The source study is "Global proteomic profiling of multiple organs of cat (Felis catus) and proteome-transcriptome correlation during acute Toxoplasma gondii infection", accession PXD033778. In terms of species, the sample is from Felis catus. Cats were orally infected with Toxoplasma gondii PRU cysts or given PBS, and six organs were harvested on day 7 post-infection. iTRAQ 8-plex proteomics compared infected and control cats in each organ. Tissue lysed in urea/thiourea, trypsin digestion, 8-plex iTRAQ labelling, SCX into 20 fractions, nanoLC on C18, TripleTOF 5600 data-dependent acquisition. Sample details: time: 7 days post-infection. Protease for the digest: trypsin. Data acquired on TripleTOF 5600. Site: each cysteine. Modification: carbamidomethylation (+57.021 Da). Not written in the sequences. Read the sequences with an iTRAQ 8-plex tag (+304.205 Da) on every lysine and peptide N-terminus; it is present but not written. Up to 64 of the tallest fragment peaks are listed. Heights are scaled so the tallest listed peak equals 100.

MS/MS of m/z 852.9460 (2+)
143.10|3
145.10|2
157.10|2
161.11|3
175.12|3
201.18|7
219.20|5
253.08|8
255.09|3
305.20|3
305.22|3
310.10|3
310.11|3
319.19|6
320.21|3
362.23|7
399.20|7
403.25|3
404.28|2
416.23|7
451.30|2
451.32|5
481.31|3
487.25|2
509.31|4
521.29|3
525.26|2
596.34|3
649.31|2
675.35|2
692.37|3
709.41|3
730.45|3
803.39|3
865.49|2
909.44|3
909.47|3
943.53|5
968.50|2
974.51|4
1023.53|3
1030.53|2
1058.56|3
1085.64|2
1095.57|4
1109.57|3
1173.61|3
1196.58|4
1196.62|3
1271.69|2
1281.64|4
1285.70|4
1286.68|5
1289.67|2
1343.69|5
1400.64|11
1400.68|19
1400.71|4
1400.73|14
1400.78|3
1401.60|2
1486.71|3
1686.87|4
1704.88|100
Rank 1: GFSSLSFTSAPGSR (90%)
Mods: only the fixed ones
Calculated mass: 1703.8786 Da
Bond coverage: 6 of 13
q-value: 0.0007
From protein: Keratin, type II cytoskeletal 8 (KRT8, A0ABI8AMH6)
Location: 58-71
Measured neutral mass: 1703.877 Da
Order taken from the database: S4-L5, S6-F7, T8-A10, P11-R14
Peak labels:
- 416.23: y4+
- 675.35: y7+
- 909.44: y9+
- 1109.57: y11+
- 1196.58: y12+
- 362.23: b1+
- 509.31: b2+
- 596.34: b3+
- 1030.53: b7+
- 1289.67: b10+
- 399.20: y4-NH3+
- 865.49: b6-H2O+
- 481.31: a2+
- 1704.88: prec+